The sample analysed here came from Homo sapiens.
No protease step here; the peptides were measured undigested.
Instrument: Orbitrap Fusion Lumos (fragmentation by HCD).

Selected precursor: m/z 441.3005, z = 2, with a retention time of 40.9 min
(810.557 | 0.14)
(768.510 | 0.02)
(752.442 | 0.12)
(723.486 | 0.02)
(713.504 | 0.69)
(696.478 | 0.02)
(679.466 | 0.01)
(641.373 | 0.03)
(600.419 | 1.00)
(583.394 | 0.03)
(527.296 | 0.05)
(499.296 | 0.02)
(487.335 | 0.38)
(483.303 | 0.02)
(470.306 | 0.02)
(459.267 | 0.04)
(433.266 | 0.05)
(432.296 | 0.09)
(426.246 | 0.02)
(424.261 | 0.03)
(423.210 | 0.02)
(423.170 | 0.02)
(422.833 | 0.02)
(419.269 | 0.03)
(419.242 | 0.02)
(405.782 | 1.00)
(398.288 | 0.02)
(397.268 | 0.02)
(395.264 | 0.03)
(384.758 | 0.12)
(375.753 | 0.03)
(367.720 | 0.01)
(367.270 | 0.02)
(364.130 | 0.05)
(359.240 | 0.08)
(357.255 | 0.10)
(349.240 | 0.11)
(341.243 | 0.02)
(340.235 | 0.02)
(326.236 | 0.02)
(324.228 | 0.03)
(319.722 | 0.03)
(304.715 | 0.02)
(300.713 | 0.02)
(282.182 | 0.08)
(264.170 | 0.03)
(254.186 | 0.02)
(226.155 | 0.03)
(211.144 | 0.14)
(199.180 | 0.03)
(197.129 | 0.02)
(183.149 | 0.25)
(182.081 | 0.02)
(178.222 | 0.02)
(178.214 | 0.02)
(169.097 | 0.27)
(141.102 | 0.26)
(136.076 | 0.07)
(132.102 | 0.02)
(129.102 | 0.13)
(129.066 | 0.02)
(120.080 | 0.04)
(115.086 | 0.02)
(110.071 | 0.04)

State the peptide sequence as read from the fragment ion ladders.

Precursor (2+) at m/z 441.3005: neutral mass 880.586 Da.

With water plus a proton (19.018) as the starting point, the y ladder from the C-terminus reads:
y1 132.102: +113.084 = L/I
y3 359.240: +227.138 = a gap, perhaps A + R, or L/I + N, or Q + V
y4 487.335: +128.095 = K
y5 600.419: +113.084 = L/I
y6 713.504: +113.085 = L/I
y7 810.557: +97.053 = P
Final y -> MH+: 71.04 = A

In the b series, reading runs from the N-terminus and begins at a proton (1.007):
b2 169.097: +168.090 = a gap, perhaps A + P
b3 282.182: +113.085 = L/I
b4 395.264: +113.082 = L/I
b6 679.466: +284.202 = a gap, perhaps K + R
Interval from the last b ion to the full peptide (MH+ less H2O): 184.12 = a gap, perhaps A + L/I

Across the two ladders, b 679.466 to the complement of y 359.240: 156.11 = R
Across the two ladders, b 679.466 to the complement of y 132.102: 71.03 = A

Spectrum assigned to APILKRAL (calc. 880.586 Da). The ladders do not distinguish L from I.

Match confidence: near certain, 99%
Peaks accounted for:
mz,ion
132.102,y1
141.102,a2
169.097,b2
183.149,PI-28 internal
211.144,PI internal
254.186,a3
264.170,b3-18
282.182,b3
300.713,y5^2
324.228,PIL internal
340.235,b6^2
357.255,y6^2
359.240,y3
367.270,a4
375.753,b7^2
395.264,b4
397.268,y7-17^2
398.288,LKR internal
405.782,y7^2
432.296,parent-18^2
470.306,y4-17
487.335,y4
583.394,y5-17
600.419,y5
679.466,b6
696.478,y6-17
713.504,y6
810.557,y7